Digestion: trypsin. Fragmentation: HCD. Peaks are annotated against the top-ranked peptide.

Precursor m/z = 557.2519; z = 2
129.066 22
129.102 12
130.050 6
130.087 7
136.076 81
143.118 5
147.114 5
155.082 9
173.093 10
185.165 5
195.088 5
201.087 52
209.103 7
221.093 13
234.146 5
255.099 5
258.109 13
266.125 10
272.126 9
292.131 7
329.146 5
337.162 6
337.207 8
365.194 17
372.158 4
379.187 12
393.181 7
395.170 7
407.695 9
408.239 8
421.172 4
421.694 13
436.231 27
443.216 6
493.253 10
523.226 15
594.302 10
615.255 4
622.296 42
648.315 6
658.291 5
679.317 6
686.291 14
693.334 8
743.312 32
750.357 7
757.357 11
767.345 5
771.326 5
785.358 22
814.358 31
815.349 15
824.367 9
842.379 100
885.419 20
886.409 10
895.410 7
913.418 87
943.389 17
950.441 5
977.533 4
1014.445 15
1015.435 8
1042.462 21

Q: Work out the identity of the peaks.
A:
147.114 → y1 +K
693.334 → y5
750.357 → y6 +G
913.418 → y7 +Y
201.087 → b2 +EA
421.172 → b4 +YG
129.102 → y1-H2O
130.087 → y1-NH3
895.410 → y7-H2O
395.170 → b7-H2O++
173.093 → a2
393.181 → a4
292.131 → int AYG
136.076 → imm Y

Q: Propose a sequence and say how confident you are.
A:
1. EAYGEEKC[Carbamidomethyl]K	90%

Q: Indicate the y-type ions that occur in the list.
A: y1, y5, y6 and y7.

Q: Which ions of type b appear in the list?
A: b2 and b4.